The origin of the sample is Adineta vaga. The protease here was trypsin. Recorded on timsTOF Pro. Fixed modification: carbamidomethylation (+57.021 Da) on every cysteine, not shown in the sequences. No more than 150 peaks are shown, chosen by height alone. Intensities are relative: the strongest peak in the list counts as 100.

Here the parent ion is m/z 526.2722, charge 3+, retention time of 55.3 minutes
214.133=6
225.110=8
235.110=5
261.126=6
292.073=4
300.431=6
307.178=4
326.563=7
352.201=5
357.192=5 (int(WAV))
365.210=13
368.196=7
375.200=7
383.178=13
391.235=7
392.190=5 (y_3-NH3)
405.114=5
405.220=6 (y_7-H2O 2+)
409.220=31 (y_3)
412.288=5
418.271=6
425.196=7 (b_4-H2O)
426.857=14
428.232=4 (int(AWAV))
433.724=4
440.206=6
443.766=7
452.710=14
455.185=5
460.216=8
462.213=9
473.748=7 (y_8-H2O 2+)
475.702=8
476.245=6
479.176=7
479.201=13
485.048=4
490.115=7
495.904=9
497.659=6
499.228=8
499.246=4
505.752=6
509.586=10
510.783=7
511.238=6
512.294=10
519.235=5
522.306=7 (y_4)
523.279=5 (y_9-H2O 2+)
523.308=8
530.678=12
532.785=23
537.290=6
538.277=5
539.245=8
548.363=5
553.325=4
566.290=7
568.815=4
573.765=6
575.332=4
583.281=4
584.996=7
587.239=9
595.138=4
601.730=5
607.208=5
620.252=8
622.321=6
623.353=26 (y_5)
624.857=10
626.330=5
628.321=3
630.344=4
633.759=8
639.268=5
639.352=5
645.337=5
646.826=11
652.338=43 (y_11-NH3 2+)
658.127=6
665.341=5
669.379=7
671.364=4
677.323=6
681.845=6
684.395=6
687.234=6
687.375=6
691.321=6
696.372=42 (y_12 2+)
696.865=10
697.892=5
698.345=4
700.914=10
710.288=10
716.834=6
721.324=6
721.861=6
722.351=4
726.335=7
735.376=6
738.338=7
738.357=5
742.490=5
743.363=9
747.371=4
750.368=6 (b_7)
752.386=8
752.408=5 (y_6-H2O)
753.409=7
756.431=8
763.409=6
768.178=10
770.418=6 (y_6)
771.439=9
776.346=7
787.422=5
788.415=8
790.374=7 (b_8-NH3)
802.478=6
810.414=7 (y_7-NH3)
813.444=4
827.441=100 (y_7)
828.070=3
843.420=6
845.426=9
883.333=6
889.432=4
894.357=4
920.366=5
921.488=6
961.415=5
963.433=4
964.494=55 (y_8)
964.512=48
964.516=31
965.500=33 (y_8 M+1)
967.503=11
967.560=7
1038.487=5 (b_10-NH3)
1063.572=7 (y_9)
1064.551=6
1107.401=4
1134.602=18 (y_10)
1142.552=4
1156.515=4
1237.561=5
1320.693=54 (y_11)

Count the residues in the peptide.
A total of 14 residues.

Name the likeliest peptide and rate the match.
GQAWAVHGFTIAYR
How sure: 99%

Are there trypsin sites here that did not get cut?
Zero missed sites.

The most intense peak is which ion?
The ion y_7 accounts for m/z 827.441: the last 7 residues (GFTIAYR), charge 1+.

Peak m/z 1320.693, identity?
m/z 1320.693 corresponds to y_11, i.e. the last 11 residues (WAVHGFTIAYR), charge 1+.

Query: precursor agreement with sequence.
The m/z should be 526.2722 in theory, so the error is +0.1 ppm.